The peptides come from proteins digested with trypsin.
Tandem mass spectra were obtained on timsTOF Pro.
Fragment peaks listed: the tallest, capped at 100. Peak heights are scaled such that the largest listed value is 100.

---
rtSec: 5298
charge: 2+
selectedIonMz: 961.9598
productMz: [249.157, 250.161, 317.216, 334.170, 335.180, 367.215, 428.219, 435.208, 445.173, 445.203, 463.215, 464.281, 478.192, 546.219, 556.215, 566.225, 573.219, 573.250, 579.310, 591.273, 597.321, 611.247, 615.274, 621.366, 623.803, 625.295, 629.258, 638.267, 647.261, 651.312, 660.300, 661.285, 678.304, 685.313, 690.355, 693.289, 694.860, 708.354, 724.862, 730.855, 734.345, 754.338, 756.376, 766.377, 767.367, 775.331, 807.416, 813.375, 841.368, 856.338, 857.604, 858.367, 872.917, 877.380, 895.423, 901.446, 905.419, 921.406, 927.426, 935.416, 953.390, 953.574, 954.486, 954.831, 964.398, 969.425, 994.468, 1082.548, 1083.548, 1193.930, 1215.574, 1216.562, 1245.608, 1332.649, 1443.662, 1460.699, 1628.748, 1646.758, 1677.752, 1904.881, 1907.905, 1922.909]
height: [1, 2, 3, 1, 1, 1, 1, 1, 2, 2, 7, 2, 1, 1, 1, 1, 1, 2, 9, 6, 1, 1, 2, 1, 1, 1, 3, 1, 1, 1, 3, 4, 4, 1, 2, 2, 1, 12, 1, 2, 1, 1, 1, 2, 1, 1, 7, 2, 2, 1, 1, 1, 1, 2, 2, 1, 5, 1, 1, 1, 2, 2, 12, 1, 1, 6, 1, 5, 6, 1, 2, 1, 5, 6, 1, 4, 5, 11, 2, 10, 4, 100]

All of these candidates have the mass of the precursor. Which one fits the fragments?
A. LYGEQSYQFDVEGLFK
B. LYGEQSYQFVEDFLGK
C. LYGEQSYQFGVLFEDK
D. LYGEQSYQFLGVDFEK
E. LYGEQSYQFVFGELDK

Option B, LYGEQSYQFVEDFLGK.

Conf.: confident, 99%
Interpreted peaks: 249.16 (a_2); 317.22 (y_3); 334.17 (b_3); 445.20 (b_4-H2O); 463.22 (b_4); 464.28 (y_4); 478.19 (YGEQ internal); 579.31 (y_5); 591.27 (b_5); 660.30 (b_6-H2O); 661.29 (b_6-NH3); 678.30 (b_6); 708.35 (y_6); 730.86 (y_12++); 807.42 (y_7); 813.38 (a_7); 841.37 (b_7); 905.42 (y_15++); 954.49 (y_8); 969.43 (b_8); 1082.55 (y_9); 1083.55 (y_9 isotope); 1215.57 (b_10); 1245.61 (y_10); 1332.65 (y_11); 1443.66 (y_12-NH3); 1460.70 (y_12); 1628.75 (y_14-H2O); 1646.76 (y_14); 1922.91 (prec)